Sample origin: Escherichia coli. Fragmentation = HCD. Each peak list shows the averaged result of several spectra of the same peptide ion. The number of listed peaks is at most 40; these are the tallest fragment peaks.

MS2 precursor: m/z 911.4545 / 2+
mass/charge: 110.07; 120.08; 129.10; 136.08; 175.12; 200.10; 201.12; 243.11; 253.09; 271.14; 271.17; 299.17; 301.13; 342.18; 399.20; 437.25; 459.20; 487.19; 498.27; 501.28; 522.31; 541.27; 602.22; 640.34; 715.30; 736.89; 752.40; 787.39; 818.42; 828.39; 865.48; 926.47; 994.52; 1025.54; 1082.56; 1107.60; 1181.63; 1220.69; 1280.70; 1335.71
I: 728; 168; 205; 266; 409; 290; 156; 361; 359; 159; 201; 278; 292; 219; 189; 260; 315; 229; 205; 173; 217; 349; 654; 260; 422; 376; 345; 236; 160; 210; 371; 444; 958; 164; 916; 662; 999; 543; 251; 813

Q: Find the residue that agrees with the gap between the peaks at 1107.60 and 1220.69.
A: They sit 113.09 apart, and that matches leucine or isoleucine (L/I) (residue mass 113.08).

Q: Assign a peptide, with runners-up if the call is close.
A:
1. ADYHDLIELTESLFR [high, 99%]

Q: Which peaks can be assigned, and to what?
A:
| m/z | ion |
|---|---|
| 994.52 | y8 |
| 1335.71 | y11 |
| 110.07 | imm(H) |
| 1107.60 | y9 |
| 602.22 | b5 |
| 1220.69 | y10 |
| 715.30 | b6 |
| 175.12 | y1 |
| 736.89 | y12^2 |
| 865.48 | y7 |
| 253.09 | int(HD) |
| 752.40 | y6 |
| 459.20 | a4 |
| 301.13 | int(YH) |
| 136.08 | imm(Y) |
| 487.19 | b4 |
| 522.31 | y4 |
| 828.39 | b7 |
| 120.08 | imm(F) |
| 818.42 | y13^2 |
| 201.12 | int(SL) |

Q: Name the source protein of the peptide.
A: Lysine--tRNA ligase, heat inducible (lysU, P0A8N5), residues 285 to 299.

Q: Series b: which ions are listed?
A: b4, b5, b6 and b7.